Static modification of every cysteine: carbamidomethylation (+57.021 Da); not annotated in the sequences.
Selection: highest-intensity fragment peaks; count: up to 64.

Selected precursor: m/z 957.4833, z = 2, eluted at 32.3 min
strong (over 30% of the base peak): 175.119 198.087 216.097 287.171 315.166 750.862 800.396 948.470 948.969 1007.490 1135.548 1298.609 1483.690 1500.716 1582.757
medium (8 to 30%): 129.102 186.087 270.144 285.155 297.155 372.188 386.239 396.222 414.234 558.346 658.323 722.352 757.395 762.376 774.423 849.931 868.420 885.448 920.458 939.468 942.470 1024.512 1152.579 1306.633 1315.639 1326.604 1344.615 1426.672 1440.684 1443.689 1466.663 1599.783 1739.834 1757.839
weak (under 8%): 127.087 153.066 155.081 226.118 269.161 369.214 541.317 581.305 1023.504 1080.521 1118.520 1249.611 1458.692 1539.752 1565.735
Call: GSAVVGQYQSYSEQVRR (99%)
PTMs: none; Chemical formula: C81H128N26O28; Monoisotopic mass: 1912.9391 Da; Mass error: +6.7 ppm; Share of listed intensity explained: 84%; Bond coverage: 11 of 16; Organism: Homo sapiens; Measured neutral mass: 1912.952 Da
Explained peaks: y1 175.119 | int. GQ 186.087 | b3-H2O 198.087 | b3 216.097 | int. VGQ 285.155 | a4 287.171 | b4-H2O 297.155 | b4 315.166 | a5 386.239 | b5-H2O 396.222 | b5 414.234 | y4-NH3 541.317 | y4 558.346 | b7-H2O 581.305 | y10^2+ 658.323 | y11^2+ 722.352 | y12^2+ 750.862 | y6-NH3 757.395 | b8 762.376 | y6 774.423 | y13^2+ 800.396 | y14^2+ 849.931 | y15^2+ 885.448 | y7-NH3 920.458 | prec-H2O^2+ 948.470 | prec-NH3^2+ 948.969 | y8-NH3 1007.490 | y8 1024.512 | y9-NH3 1135.548 | y9 1152.579 | y10-NH3 1298.609 | y10 1315.639 | y11-NH3 1426.672 | y11 1443.689 | b14-H2O 1466.663 | y12-NH3 1483.690 | y12 1500.716 | b15-H2O 1565.735 | y13-NH3 1582.757 | y13 1599.783 | b16 1739.834

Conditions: Organism of origin: Homo sapiens. Sample conditions: clinical group: histologically normal; time: fetal; material: heart; extract: basic reversed-phase peptide fractionation; method: basic reversed-phase fractionation, LTQ Orbitrap Elite; fraction: 27. Enzymatic digestion was performed using trypsin. Acquired with HCD fragmentation.